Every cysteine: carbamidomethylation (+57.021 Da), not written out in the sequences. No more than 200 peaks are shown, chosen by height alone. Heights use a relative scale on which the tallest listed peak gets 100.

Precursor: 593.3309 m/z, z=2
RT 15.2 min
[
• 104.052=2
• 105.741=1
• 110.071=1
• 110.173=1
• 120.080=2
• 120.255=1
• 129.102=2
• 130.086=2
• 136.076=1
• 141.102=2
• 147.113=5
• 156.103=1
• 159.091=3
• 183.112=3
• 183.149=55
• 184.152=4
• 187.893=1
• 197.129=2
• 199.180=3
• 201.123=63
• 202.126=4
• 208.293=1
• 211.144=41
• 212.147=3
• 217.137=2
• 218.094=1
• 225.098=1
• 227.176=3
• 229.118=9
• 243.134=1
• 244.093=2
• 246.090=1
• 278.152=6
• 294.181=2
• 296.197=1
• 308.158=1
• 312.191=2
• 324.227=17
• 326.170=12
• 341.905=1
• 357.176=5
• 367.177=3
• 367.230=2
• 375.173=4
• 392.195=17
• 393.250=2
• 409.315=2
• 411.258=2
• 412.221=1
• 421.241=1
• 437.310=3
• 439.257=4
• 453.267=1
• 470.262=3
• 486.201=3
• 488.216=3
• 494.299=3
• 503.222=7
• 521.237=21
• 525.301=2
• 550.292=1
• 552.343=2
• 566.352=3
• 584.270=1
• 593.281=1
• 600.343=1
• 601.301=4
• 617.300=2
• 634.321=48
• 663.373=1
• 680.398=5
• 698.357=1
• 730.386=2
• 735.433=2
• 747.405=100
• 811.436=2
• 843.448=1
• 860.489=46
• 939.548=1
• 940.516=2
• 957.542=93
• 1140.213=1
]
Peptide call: DLPLLIENMK, very high, 99%
Modified residues: none; Molecular formula: C53H92N12O16S; Calculated monoisotopic mass: 1184.6475 Da; Error: -0.2 ppm; Explained intensity: 90%; Cleavages seen: 8 of 9; Order not shown by the fragments: D1-L2
Annotation: 104.052: M immonium | 129.102: y1-H2O | 130.086: y1-NH3 | 147.113: y1 | 183.149: LP-CO internal | 184.152: LP-CO internal M+1 | 199.180: LL-CO internal | 201.123: a2 | 202.126: a2 M+1 | 211.144: LP internal | 212.147: LP internal M+1 | 218.094: NM-CO internal | 227.176: LL internal | 229.118: b2 | 243.134: IE internal | 244.093: EN internal | 246.090: NM internal | 278.152: y2 | 308.158: b3-H2O | 324.227: LPL internal | 326.170: b3 | 357.176: IEN internal | 375.173: y3-NH3 | 392.195: y3 | 411.258: a4 | 421.241: b4-H2O | 437.310: LPLL internal | 439.257: b4 | 470.262: LIEN internal | 488.216: IENM internal | 503.222: y4-H2O | 521.237: y4 | 552.343: b5 | 566.352: PLLIE internal | 617.300: y5-NH3 | 634.321: y5 | 680.398: PLLIEN internal | 747.405: y6 | 860.489: y7 | 940.516: y8-NH3 | 957.542: y8

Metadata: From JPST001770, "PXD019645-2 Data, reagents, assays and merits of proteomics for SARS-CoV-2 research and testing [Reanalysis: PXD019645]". Cleavage enzyme: trypsin. The peptides were measured on Orbitrap Fusion Lumos.